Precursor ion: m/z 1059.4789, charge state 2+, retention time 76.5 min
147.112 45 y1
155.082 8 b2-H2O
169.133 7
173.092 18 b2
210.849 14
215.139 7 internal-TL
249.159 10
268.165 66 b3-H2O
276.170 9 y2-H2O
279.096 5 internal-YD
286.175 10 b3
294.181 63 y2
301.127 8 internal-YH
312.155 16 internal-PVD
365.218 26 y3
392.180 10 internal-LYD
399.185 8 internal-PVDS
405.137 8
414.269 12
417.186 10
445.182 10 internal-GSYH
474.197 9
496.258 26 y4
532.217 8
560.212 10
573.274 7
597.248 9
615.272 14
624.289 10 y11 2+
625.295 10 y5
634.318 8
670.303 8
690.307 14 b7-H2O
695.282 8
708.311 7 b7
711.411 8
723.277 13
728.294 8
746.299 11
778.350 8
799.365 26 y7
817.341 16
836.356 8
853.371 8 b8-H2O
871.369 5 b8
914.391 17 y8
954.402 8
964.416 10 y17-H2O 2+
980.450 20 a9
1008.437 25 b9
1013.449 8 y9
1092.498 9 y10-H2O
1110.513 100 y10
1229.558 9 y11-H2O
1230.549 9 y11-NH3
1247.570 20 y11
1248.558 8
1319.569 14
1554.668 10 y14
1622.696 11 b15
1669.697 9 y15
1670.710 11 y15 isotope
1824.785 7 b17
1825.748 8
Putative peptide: ATLYDGSYHPVDSSEMAFK
ID confidence: high
Chemical formula: C94H136N22O32S
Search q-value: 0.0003

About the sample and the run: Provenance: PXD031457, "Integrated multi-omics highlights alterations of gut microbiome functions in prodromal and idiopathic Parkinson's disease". Conditions of this sample: organism: human gut metagenome; material: feces. Proteolytic enzyme: trypsin. Mass spectrometer used: Q Exactive HF.